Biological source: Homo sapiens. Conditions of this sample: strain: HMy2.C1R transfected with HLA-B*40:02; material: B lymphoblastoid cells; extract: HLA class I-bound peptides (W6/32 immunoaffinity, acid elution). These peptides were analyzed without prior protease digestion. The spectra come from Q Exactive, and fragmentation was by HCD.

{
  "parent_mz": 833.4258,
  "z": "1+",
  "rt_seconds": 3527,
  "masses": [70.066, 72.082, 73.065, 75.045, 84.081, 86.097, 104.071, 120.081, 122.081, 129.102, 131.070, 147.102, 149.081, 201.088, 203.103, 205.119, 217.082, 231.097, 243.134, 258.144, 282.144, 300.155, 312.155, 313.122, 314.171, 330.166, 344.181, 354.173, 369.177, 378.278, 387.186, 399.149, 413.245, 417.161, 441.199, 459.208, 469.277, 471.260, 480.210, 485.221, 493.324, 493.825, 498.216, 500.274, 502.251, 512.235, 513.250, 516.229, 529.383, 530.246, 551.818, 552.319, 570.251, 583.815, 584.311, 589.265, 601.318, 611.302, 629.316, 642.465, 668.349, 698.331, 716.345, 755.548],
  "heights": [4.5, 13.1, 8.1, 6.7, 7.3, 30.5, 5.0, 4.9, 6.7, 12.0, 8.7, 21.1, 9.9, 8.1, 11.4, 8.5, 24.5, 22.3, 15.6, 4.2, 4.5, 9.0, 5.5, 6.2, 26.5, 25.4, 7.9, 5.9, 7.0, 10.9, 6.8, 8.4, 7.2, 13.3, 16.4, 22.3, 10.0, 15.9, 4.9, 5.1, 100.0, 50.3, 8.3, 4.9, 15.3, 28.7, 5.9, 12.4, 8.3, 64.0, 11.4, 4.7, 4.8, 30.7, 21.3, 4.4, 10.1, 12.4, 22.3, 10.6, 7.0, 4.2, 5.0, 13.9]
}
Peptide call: SEIEAVSV
Chance of being right: 95%
Alternatives: -
Modified residues: none | Formula: C35H60N8O15 | Theoretical neutral mass: 832.4178 Da | Mass error: +0.9 ppm | Matched intensity: 39% | Cleavages seen: 6 of 7 | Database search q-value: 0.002 | From protein: DNA excision repair protein ERCC-5 (ERCC5, P28715) | Taxon: Homo sapiens | Neutral mass: 832.419 Da | Residues the ladder does not order: S1-E2
Fragment matches: 205.12: y2, 217.08: b2, 330.17: b3, 459.21: b4, 530.25: b5, 629.32: b6, 716.35: b7, 441.20: b4-H2O, 512.24: b5-H2O, 611.30: b6-H2O, 698.33: b7-H2O, 502.25: a5, 601.32: a6, 258.14: int. AVS, 282.14: int. EAV-H2O, 300.16: int. EAV, 314.17: int. IEA, 387.19: int. EAVS, 72.08: Imm-V, 86.10: Imm-L/I